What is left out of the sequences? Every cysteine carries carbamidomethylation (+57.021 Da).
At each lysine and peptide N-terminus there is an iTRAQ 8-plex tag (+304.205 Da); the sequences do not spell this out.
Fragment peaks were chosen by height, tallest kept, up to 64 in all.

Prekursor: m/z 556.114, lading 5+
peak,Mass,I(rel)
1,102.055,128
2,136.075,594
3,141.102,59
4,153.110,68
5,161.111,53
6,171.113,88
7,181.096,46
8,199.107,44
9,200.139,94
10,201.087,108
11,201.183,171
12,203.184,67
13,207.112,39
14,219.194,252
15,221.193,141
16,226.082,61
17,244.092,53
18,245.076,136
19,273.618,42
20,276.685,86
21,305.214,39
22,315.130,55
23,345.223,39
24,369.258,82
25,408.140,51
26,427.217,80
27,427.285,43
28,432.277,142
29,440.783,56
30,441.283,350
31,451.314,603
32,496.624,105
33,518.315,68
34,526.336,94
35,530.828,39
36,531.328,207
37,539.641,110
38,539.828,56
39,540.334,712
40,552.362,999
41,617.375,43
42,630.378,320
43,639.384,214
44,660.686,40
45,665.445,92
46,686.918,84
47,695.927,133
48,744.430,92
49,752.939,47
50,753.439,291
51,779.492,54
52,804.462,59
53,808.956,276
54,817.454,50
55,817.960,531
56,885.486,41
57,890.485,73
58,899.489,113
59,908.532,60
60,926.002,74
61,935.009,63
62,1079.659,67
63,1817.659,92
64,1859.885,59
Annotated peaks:
102.06,E immonium
136.08,Y immonium
171.11,internal PT-28
181.10,internal PT-18
199.11,internal PT
201.09,internal AE
226.08,internal EN-18
244.09,internal EN
245.08,internal DE
276.69,y2(2+)
305.21,intact tag
315.13,internal AEN
369.26,b1(2+)
408.14,internal DEY
427.22,internal PTLD
432.28,b3-18(2+)
441.28,b3(2+)
451.31,y1
531.33,b5-18(2+)
540.33,b5(2+)
552.36,y2
630.38,b7-18(2+)
639.38,b7(2+)
665.45,y3
686.92,b8-18(2+)
695.93,b8(2+)
744.43,b9-18(2+)
753.44,b9(2+)
779.49,y4
808.96,b10-18(2+)
817.96,b10(2+)
890.49,b11-18(2+)
899.49,b11(2+)
908.53,y5
926.00,b12-18(2+)
935.01,b12(2+)
1079.66,b5
Sequence: KGSPTPTLDEYAENITK (prob. 99%)
Chemical formula: C102[13C]21H202N29[15N]3O39 | Calculated mass: 2775.5423 Da | Share of listed intensity explained: 78% | Backbone bonds with an ion: 13 of 16 | Order not shown by the fragments: G2-S3, P4-T5, P6-T7

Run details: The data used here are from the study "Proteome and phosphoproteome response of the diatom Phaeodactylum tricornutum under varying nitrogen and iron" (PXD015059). This sample is of Phaeodactylum tricornutum origin. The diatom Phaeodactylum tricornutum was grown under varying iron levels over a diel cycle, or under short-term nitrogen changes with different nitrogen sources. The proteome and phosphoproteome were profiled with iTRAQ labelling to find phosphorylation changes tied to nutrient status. The sample: material: cells; fraction: fraction 3. Instrument = LTQ Orbitrap Velos.